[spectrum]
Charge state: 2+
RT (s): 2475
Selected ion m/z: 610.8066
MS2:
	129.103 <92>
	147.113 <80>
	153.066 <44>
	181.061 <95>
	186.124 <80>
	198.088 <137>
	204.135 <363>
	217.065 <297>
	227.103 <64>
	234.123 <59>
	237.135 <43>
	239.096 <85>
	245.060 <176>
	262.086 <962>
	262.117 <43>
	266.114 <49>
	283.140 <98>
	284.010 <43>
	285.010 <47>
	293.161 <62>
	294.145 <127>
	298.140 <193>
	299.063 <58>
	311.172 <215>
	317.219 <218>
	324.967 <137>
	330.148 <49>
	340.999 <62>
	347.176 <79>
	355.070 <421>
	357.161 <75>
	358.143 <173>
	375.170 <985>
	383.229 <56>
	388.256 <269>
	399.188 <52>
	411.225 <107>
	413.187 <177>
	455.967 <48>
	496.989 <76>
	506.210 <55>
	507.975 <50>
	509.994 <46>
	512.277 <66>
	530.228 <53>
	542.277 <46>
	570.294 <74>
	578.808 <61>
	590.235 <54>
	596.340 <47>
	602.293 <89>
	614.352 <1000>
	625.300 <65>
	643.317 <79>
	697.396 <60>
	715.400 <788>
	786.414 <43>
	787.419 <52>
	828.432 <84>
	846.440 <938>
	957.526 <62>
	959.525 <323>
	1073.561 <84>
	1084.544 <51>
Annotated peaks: {"y(1)-H2O": 129.103, "y(1)": 147.113, "y(2)-H2O": 186.124, "b(2)-CH4SO": 198.088, "y(2)": 204.135, "int. PE": 227.103, "b(2)-NH3": 245.060, "b(2)": 262.086, "int. PEA": 298.140, "b(3)-CH4SO": 311.172, "y(3)": 317.219, "int. MTP": 330.148, "a(3)": 347.176, "b(3)-H2O": 357.161, "b(3)-NH3": 358.143, "b(3)": 375.170, "y(4)": 388.256, "int. TPEA": 399.188, "int. PEAL": 411.225, "b(4)": 506.210, "prec-CH4SO²⁺": 578.808, "b(5)-NH3": 590.235, "y(6)-H2O": 596.340, "prec-NH3²⁺": 602.293, "y(6)": 614.352, "y(7)-H2O": 697.396, "y(7)": 715.400, "y(8)-H2O": 828.432, "y(8)": 846.440, "y(9)": 959.525, "y(10)": 1073.561}
What it could be:
  M[Oxidation]NLMTPEALGK - 99%
Modifications: oxidation on M1
Formula: C51H89N13O17S2
Calculated mass: 1219.5941 Da
Precursor error: +3.7 ppm
Matched intensity: 74%
Cleavages seen: 9 of 10
Taxon: Homo sapiens
Neutral mass: 1219.599 Da
Residues the ladder does not order: P6-E7

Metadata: Sample organism: Homo sapiens. The protease used was trypsin. Fragmentation technique: HCD.